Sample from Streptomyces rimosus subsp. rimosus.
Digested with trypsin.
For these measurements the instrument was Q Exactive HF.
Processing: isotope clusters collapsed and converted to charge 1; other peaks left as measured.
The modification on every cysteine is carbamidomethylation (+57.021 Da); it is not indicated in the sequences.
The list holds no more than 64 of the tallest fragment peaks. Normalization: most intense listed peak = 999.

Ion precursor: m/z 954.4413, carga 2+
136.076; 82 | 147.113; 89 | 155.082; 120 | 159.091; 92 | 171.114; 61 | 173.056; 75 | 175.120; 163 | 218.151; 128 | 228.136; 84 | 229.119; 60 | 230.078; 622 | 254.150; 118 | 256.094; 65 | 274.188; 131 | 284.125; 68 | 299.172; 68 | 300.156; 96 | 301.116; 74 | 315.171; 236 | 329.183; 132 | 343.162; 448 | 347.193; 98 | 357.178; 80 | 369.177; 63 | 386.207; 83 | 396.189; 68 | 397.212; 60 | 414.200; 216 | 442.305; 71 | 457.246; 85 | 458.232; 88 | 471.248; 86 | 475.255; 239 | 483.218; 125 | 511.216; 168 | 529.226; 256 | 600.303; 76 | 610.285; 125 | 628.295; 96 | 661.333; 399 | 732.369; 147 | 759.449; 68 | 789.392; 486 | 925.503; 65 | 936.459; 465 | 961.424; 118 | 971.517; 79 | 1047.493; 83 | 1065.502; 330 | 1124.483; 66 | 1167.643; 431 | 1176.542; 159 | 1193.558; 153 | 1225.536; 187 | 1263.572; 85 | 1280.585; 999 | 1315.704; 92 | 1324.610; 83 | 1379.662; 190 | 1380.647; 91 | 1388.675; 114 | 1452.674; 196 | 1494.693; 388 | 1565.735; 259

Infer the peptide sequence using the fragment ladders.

Precursor neutral mass is 1906.868 Da (m/z 954.4413, charge state 2+).

y ladder (C-terminus first), start = water + proton (19.018):
y1 147.113: +128.095 = K
y2 218.151: +71.038 = A
y3 347.193: +129.042 = E
y4 475.255: +128.062 = Q
y5 661.333: +186.078 = W
y6 732.369: +71.036 = A
y7 789.392: +57.023 = G
y8 936.459: +147.067 = F
y9 1065.502: +129.043 = E
y10 1193.558: +128.056 = Q
y11 1280.585: +87.027 = S
y12 1379.662: +99.077 = V
y13 1494.693: +115.031 = D
y14 1565.735: +71.042 = A
The whole peptide (MH+) lies 342.14 above the last y ion, matching a gap that this step does not resolve

Stepping through the b ions from the N-terminus, beginning from a proton (1.007):
b2 173.056: +172.049 = a gap (could be D + G, in either order)
b3 230.078: +57.022 = G
b4 343.162: +113.084 = L/I
b5 414.200: +71.038 = A
b6 529.226: +115.026 = D
b7 628.295: +99.069 = V

That gives <gap 172.049>GLADVSQEFGAWQEAK; these steps do not settle the rest. Each L may be isoleucine.

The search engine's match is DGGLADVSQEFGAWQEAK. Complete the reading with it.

172.049: DG, 172.048 by calculation
The whole peptide comes to 1906.870 Da, against 1906.868 measured.

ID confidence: 0.99
Fragment matches: y11 at 1280.585; b3 at 230.078; y7 at 789.392; y8 at 936.459; b4 at 343.162; y5 at 661.333; y13 at 1494.693; y9 at 1065.502; y14 at 1565.735; b6 at 529.226; y4 at 475.255; b5 at 414.200; y12 at 1379.662; b6-18 at 511.216; y10-17 at 1176.542; y10 at 1193.558; y6 at 732.369; y3-18 at 329.183; y2 at 218.151; b7-18 at 610.285; y3 at 347.193; b7 at 628.295; int(LAD) at 300.156; Imm-W at 159.091; y1 at 147.113; y4-18 at 457.246; y11-17 at 1263.572; int(GGL) at 228.136; a5 at 386.207; y9-18 at 1047.493; int(GLAD) at 357.178; a7 at 600.303; b2 at 173.056; int(GGLA) at 299.172; b5-18 at 396.189; int(GL) at 171.114